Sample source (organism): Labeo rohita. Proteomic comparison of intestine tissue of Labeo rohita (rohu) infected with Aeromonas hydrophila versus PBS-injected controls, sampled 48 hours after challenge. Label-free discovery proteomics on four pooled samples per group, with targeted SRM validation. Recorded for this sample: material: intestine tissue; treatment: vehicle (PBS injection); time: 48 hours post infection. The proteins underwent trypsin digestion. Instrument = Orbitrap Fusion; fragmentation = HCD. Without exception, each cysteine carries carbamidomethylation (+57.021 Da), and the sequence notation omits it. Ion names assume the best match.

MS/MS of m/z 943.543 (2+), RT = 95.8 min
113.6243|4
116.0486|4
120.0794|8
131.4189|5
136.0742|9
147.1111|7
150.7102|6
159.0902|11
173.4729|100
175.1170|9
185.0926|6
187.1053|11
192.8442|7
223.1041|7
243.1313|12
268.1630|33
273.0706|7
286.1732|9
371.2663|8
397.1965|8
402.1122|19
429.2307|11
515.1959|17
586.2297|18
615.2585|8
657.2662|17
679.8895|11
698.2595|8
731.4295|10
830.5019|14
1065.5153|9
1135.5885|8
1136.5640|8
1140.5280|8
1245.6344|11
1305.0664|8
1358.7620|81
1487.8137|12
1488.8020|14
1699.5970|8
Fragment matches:
y1 +R	175.1170
y7	731.4295
y8 +V	830.5019
y13	1358.7620
y13 2+	679.8895
y14 +E	1487.8137
b2 +VS	187.1053
b3 +V	286.1732
b3-H2O	268.1630
int(SVIE)	429.2307
imm(F)	120.0794
Best hit: VSVIEPGNFIVATGILTR, 0.90
Mods: none; Chemical formula: C86H144N22O25; Theoretical neutral mass: 1885.0673 Da; Matched intensity: 36%; Cleavages seen: 7 of 17